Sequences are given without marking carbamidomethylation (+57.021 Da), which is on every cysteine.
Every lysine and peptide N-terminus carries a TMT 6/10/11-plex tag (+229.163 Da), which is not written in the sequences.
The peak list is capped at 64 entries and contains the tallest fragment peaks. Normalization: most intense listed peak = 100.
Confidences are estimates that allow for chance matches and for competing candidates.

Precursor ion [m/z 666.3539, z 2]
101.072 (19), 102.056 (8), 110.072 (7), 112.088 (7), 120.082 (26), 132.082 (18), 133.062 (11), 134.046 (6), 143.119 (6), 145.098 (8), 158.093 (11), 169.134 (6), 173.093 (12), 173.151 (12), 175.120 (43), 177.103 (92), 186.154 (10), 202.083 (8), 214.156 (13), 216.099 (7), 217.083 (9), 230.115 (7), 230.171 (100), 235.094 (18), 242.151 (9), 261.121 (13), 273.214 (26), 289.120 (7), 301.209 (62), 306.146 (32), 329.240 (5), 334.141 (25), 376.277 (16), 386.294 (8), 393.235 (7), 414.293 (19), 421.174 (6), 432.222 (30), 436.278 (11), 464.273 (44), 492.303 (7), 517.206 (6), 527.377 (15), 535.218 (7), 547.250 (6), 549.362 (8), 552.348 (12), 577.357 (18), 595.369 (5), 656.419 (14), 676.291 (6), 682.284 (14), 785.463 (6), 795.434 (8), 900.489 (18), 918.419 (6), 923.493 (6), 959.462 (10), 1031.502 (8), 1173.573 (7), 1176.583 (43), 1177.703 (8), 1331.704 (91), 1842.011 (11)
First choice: ALIEQ(+0.98)DQER
Reliability: 0.99
Could also be: none close
Modified residues: deamidation on Q5 | Share of listed intensity explained: 45% | Protein match: Trigger factor (tig, Q0KBK5) | Residues: 317-325 | Protein's organism: Cupriavidus necator | Precursor neutral mass: 1330.693 Da | Order not fixed by the main ion series: Q7-E8
Annotated peaks:
101.072 19 immonium Q
102.056 8 immonium E
110.072 7 unassigned
112.088 7 immonium R-NH3
120.082 26 unassigned
132.082 18 unassigned
133.062 11 unassigned
134.046 6 unassigned
143.119 6 unassigned
145.098 8 unassigned
158.093 11 y1-NH3
169.134 6 unassigned
173.093 12 unassigned
173.151 12 unassigned
175.120 43 y1
177.103 92 unassigned
186.154 10 unassigned
202.083 8 unassigned
214.156 13 unassigned
216.099 7 unassigned
217.083 9 unassigned
230.115 7 unassigned
230.171 100 whole tag
235.094 18 unassigned
242.151 9 unassigned
261.121 13 unassigned
273.214 26 a1
289.120 7 unassigned
301.209 62 b1
306.146 32 unassigned
329.240 5 unassigned
334.141 25 unassigned
376.277 16 unassigned
386.294 8 a2
393.235 7 unassigned
414.293 19 b2
421.174 6 unassigned
432.222 30 y3
436.278 11 unassigned
464.273 44 unassigned
492.303 7 unassigned
517.206 6 unassigned
527.377 15 b3
535.218 7 unassigned
547.250 6 y4
549.362 8 unassigned
552.348 12 unassigned
577.357 18 unassigned
595.369 5 unassigned
656.419 14 b4
676.291 6 y5
682.284 14 unassigned
785.463 6 b5
795.434 8 unassigned
900.489 18 b6
918.419 6 y7
923.493 6 unassigned
959.462 10 unassigned
1031.502 8 y8
1173.573 7 unassigned
1176.583 43 unassigned
1177.703 8 unassigned
1331.704 91 p
1842.011 11 unassigned

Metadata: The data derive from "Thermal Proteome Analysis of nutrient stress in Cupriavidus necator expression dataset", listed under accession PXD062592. Origin (species): Cupriavidus necator H16. Sample conditions: strain: H16; material: cells. Proteins were proteolysed with trypsin. Analysis was carried out on Q Exactive. Peaks come from MaxQuant's processed lists, in which most multiply charged fragments are given as 1+.